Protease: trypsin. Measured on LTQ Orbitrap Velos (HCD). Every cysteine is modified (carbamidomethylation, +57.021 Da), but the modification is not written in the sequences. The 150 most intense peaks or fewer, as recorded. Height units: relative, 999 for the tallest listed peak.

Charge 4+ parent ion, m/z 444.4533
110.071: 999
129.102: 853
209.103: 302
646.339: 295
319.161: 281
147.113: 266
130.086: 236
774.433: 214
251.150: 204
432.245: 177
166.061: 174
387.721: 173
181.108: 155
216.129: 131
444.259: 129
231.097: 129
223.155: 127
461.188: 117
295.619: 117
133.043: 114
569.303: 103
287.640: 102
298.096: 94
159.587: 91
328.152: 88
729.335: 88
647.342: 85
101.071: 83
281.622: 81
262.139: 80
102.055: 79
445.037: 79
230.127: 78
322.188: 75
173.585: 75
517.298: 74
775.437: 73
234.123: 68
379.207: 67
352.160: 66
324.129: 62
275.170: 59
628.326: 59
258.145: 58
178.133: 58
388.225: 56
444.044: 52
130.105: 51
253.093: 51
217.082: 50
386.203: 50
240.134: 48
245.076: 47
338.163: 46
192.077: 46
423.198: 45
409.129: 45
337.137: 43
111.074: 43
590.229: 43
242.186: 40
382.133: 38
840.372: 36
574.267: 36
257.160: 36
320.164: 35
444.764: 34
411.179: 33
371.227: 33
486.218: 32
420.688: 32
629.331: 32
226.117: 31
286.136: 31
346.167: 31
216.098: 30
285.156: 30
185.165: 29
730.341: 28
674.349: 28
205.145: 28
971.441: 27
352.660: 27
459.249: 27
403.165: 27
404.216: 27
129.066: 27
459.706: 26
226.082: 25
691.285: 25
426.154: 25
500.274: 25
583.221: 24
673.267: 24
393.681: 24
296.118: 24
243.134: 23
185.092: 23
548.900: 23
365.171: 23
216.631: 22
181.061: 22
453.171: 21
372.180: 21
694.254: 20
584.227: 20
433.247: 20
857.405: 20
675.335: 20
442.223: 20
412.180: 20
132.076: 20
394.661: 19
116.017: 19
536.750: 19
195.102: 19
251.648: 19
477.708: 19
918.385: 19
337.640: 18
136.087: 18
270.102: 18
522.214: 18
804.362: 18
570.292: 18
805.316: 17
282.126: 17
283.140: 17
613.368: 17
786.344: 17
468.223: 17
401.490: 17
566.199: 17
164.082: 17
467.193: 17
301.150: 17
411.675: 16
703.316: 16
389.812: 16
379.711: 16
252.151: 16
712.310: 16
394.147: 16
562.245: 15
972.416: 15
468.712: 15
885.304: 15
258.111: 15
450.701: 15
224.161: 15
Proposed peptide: LHAHDETNQCHIGDK (high)
Calculated mass: 1773.7853 Da | Mass error: -0.7 ppm | Bond coverage: 13 of 14 | Stretches of unproven order: L1-H2
Ions assigned:
| m/z | ion |
|---|---|
| 101.07 | immonium Q |
| 102.06 | immonium E |
| 110.07 | immonium H |
| 111.07 | immonium H isotope |
| 129.10 | y1-H2O |
| 130.09 | y1-NH3 |
| 130.11 | y1-H2O isotope |
| 133.04 | immonium C(cam) |
| 147.11 | y1 |
| 223.16 | a2 |
| 224.16 | a2 isotope |
| 230.13 | b4++ |
| 251.15 | b2 |
| 252.15 | b2 isotope |
| 262.14 | y2 |
| 285.16 | y5++ |
| 287.64 | b5++ |
| 301.15 | y3-H2O |
| 319.16 | y3 |
| 320.16 | y3 isotope |
| 322.19 | b3 |
| 324.13 | internal-AHD |
| 352.16 | b6++ |
| 352.66 | b6++ isotope |
| 365.17 | y6++ |
| 382.13 | internal-HDE |
| 393.68 | b7-H2O++ |
| 411.18 | internal-CHI |
| 412.18 | internal-CHI isotope |
| 420.69 | y7-NH3++ |
| 423.20 | internal-HIGD |
| 426.15 | internal-QCH |
| 432.25 | y4 |
| 433.25 | y4 isotope |
| 450.70 | b8-H2O++ |
| 453.17 | internal-AHDE |
| 459.25 | b4 |
| 459.71 | b8++ |
| 461.19 | internal-HAHD |
| 477.71 | y8-NH3++ |
| 486.22 | y8++ |
| 536.75 | y9++ |
| 569.30 | y5 |
| 574.27 | b5 |
| 703.32 | b6 |
| 712.31 | y6-NH3 |
| 729.34 | y6 |
| 730.34 | y6 isotope |
| 786.34 | b7-H2O |
| 804.36 | b7 |
| 840.37 | y7-NH3 |
| 971.44 | y8 |